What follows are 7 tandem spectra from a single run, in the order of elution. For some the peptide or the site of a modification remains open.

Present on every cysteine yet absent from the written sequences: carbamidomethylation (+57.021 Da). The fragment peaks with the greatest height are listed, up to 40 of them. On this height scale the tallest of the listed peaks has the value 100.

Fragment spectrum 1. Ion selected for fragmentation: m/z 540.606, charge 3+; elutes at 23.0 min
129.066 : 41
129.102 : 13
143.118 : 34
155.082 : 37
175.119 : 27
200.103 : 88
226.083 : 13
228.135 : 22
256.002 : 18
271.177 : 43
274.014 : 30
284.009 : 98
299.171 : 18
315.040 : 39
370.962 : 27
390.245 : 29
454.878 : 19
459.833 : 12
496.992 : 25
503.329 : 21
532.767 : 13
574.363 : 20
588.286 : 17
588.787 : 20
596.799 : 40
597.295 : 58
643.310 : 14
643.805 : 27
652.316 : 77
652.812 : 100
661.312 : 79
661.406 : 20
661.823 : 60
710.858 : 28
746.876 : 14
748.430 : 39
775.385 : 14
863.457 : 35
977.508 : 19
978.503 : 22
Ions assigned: {"y1": 175.119, "y3": 390.245, "y4": 503.329, "y5": 574.363, "y6": 661.406, "y7": 748.430, "y8": 863.457, "y9": 977.508, "y11++": 596.799, "y12++": 661.312, "y13++": 710.858, "b2": 129.066, "b3": 200.103, "b4": 299.171, "b7": 643.310, "y11-NH3++": 588.286, "y12-H2O++": 652.316, "y12-NH3++": 652.812, "a4": 271.177, "GAV internal": 228.135, "y11-NH3++ M+1": 588.787, "y9 M+1": 978.503}
Peptide: AGAVQ[Deamidated]NTNDSSALSKR [0.50]; alternatively AGAVQN[Deamidated]TNDSSALSKR [0.30]; alternatively AGAVQNTN[Deamidated]DSSALSKR [0.15]
Precursor neutral mass: 1618.796 Da

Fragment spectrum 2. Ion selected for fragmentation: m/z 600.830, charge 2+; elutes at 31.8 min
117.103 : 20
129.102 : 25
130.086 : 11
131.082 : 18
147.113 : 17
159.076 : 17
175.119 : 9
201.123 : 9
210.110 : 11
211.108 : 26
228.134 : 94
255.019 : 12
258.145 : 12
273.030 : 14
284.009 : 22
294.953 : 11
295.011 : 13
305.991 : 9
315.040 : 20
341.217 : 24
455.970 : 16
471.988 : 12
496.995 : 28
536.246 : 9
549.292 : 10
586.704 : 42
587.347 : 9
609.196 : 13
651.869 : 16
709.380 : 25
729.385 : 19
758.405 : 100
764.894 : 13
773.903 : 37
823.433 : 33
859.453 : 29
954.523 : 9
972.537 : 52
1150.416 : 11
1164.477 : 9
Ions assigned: {"y1": 147.113, "y7": 758.405, "y8": 859.453, "y9": 972.537, "b2": 228.134, "b3": 341.217, "y1-H2O": 129.102, "y1-NH3": 130.086, "y9-H2O": 954.523, "b2-NH3": 211.108}
Peptide: VQLTPGQTEVK selected as M+1 [0.90]
Mods: none
Precursor neutral mass: 1199.645 Da (M+1 peak)

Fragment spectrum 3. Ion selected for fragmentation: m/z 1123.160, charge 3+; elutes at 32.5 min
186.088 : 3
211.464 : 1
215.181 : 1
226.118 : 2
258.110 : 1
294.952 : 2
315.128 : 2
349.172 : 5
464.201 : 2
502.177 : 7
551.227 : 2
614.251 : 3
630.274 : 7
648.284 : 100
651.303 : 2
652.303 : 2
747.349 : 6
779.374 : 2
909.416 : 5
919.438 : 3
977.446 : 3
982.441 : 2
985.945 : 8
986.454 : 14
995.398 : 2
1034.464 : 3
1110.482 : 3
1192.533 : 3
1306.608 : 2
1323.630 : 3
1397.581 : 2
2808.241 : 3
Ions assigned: {"y3": 349.172, "y4": 464.201, "y5": 551.227, "y6": 648.284, "y7": 747.349, "y9": 919.438, "y10": 1034.464, "y12": 1192.533, "y20++": 985.945, "b2": 186.088, "b3": 315.128, "b6": 614.251, "b11": 1110.482, "y6-H2O": 630.274, "y20-NH3++": 977.446, "PQ internal": 226.118, "EQ internal": 258.110, "PSDSD internal": 502.177, "y20++ M+1": 986.454}
Peptide: NAEQNGPVDGQGDNPGPQAAEQGTDTAVPSDSDK selected as M+1 [0.40]; alternatively NAEQNGPVDGQGDNPGPQ[Deamidated]AAEQGTDTAVPSDSDK [0.20]; alternatively NAEQNGPVDGQGDNPGPQAAEQ[Deamidated]GTDTAVPSDSDK [0.20]; alternatively NAEQNGPVDGQGDN[Deamidated]PGPQAAEQGTDTAVPSDSDK [0.10]
Precursor neutral mass: 3366.458 Da (M+1 peak)

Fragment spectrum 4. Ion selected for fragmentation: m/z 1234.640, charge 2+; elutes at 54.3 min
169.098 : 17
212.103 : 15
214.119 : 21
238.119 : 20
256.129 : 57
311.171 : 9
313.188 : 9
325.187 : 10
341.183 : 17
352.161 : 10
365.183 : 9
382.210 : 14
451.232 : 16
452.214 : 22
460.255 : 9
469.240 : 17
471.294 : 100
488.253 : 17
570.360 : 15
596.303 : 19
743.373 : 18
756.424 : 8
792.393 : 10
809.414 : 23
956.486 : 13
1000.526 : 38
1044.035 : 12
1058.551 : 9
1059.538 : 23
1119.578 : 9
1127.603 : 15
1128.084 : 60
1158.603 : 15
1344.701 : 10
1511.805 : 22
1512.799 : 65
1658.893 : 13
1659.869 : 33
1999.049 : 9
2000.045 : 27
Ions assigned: {"y4": 471.294, "y5": 570.360, "y7": 756.424, "y10": 1059.538, "y11": 1158.603, "y13": 1344.701, "y15": 1512.799, "y16": 1659.869, "y20": 2000.045, "y20++": 1000.526, "y21++": 1044.035, "y23++": 1128.084, "b2": 214.119, "b3": 311.171, "b4": 382.210, "b5": 469.240, "b9": 809.414, "b10": 956.486, "y23-NH3++": 1119.578, "b4-NH3": 365.183, "b5-H2O": 451.232, "b5-NH3": 452.214, "b9-NH3": 792.393, "PA internal": 169.098, "NP internal": 212.103, "PAS-H2O internal": 238.119, "PAS internal": 256.129, "PNL internal": 325.187, "PSGV internal": 341.183, "PSGVF internal": 488.253}
Peptide: VNPASPSGVFPASVVSSEGQ[Deamidated]VPNLK [0.99]
Mods: deamidation on Q20
Precursor neutral mass: 2467.265 Da

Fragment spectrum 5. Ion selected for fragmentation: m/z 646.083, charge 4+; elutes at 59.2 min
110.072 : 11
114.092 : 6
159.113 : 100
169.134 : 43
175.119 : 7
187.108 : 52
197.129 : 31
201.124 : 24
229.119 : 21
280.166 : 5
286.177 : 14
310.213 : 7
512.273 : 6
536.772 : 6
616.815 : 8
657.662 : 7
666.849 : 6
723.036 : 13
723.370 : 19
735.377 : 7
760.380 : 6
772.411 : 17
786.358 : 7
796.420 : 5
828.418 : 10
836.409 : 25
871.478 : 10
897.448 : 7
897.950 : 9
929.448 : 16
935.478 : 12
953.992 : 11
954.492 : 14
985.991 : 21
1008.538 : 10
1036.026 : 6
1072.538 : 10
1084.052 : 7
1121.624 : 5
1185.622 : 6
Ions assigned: {"y1": 175.119, "y7": 836.409, "y8": 935.478, "y9": 1072.538, "y9++": 536.772, "y10": 1185.622, "y11++": 666.849, "y12++": 735.377, "y13++": 828.418, "y15++": 929.448, "y16++": 985.991, "y16+++": 657.662, "y18++": 1084.052, "y18+++": 723.036, "b2": 187.108, "b3": 286.177, "b5": 512.273, "y7-CH4SO": 772.411, "y8-CH4SO": 871.478, "y9-CH4SO": 1008.538, "y10-CH4SO": 1121.624, "y13-CH4SO++": 796.420, "y15-CH4SO++": 897.448, "y16-CH4SO++": 953.992, "a2": 159.113, "PV-CO internal": 169.134, "PV internal": 197.129, "LS internal": 201.124, "VE internal": 229.119, "PVL internal": 310.213, "imm H": 110.072, "y18+++ M+1": 723.370, "y15-CH4SO++ M+1": 897.950, "y16-CH4SO++ M+1": 954.492}
Peptide: SVVEPVLSDWHFLHVGTM[Oxidation]AWVR [0.99]
Mods: oxidation on M18
Precursor neutral mass: 2580.303 Da

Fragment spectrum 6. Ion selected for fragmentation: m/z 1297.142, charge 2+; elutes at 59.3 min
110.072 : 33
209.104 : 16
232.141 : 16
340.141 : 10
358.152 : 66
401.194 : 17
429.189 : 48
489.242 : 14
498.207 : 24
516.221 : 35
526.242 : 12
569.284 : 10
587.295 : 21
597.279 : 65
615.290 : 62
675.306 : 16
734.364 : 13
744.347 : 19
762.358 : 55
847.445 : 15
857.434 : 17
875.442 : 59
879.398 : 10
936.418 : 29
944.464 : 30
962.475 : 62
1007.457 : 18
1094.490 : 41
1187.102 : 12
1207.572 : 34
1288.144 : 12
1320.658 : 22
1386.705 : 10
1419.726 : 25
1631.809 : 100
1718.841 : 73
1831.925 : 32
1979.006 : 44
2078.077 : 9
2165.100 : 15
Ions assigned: {"y2": 232.141, "y4": 489.242, "y6": 675.306, "y8": 879.398, "y9": 936.418, "y10": 1007.457, "y11": 1094.490, "y12": 1207.572, "y13": 1320.658, "y14": 1419.726, "y16": 1631.809, "y17": 1718.841, "y18": 1831.925, "y19": 1979.006, "y20": 2078.077, "y21": 2165.100, "y23++": 1187.102, "b3": 358.152, "b4": 429.189, "b5": 516.221, "b6": 615.290, "b7": 762.358, "b8": 875.442, "b9": 962.475, "b13": 1386.705, "b3-H2O": 340.141, "b5-H2O": 498.207, "b6-H2O": 597.279, "b7-H2O": 744.347, "b8-H2O": 857.434, "b9-H2O": 944.464, "a4": 401.194, "a6": 587.295, "a7": 734.364, "a8": 847.445, "precursor-H2O++": 1288.144, "HA internal": 209.104, "imm H": 110.072}
Peptide: YGHASVFLSPDVILSAGGFGEQEGR [0.99]
Mods: none
Precursor neutral mass: 2592.269 Da

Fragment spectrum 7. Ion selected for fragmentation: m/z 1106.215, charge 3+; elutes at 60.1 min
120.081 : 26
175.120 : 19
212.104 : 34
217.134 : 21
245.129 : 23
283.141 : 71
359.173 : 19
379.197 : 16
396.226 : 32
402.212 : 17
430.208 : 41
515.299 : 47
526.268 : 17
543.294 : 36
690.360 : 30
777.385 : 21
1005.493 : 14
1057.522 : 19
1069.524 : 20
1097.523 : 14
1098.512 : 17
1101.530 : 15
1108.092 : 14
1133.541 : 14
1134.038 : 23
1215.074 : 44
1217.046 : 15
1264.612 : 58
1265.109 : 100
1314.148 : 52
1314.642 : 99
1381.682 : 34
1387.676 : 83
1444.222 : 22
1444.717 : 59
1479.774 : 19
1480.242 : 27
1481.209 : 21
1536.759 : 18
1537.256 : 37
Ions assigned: {"y1": 175.120, "y11": 1381.682, "y18++": 1133.541, "y19++": 1215.074, "y20++": 1264.612, "y21++": 1314.148, "y22++": 1387.676, "y23++": 1444.222, "y25++": 1536.759, "b2": 245.129, "b3": 359.173, "b4": 430.208, "b5": 543.294, "b6": 690.360, "b5-NH3": 526.268, "b19-NH3++": 1097.523, "a2": 217.134, "a4": 402.212, "a5": 515.299, "PN internal": 212.104, "PNA internal": 283.141, "PNAL internal": 396.226, "imm F": 120.081, "y18++ M+1": 1134.038, "y20++ M+1": 1265.109, "y21++ M+1": 1314.642, "y23++ M+1": 1444.717, "y25++ M+1": 1537.256}
Peptide: FPNALFVVYEQMRPQDAFGQFMLQHFR [0.90]
Mods: none
Precursor neutral mass: 3315.623 Da

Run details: The sample material stems from Homo sapiens. The protease used was trypsin. The fragmentation method was HCD.